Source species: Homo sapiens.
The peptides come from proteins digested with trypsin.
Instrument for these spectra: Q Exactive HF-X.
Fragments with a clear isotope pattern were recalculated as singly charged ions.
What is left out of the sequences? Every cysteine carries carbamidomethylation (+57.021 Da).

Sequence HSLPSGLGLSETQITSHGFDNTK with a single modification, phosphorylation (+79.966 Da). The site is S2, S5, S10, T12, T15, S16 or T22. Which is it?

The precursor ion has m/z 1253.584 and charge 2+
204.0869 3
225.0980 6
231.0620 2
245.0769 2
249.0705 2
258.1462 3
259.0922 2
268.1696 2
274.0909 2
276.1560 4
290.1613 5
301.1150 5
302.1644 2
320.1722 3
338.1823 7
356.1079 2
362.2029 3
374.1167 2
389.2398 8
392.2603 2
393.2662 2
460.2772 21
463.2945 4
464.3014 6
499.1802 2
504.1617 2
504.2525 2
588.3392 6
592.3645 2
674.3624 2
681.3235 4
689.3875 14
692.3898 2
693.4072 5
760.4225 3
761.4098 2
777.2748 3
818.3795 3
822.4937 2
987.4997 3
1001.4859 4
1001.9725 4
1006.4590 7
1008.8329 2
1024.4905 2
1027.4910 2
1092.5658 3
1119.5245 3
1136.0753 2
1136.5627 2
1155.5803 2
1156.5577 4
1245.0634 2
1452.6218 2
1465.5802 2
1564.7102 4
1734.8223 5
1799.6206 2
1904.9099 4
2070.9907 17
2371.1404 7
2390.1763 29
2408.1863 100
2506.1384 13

The ions b2 at 225.0980 and b3 at 338.1823 fit S5 and not S2. The fragment evidence, y14 at 1564.7102, y16 at 1734.8223 and y18 at 1904.9099, agrees with S5 but not with S10. y14 at 1564.7102, y16 at 1734.8223 and y18 at 1904.9099: consistent with S5, not with T12. Modification site S5, peptide HSLPS(ph)GLGLSETQITSHGFDNTK.

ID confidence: 99%
Fragment ions: 225.10 [b2], 258.15 [internal GLS], 320.17 [b3-H2O], 338.18 [b3], 362.20 [y3], 504.25 [b5-H3PO4], 674.36 [b7-H3PO4], 681.32 [y6], 818.38 [y7], 1006.46 [y9], 1136.08 [y22-H3PO4 2+], 1245.06 [precursor-NH3 2+], 1564.71 [y14], 1734.82 [y16], 1904.91 [y18], 2070.99 [y20-H3PO4]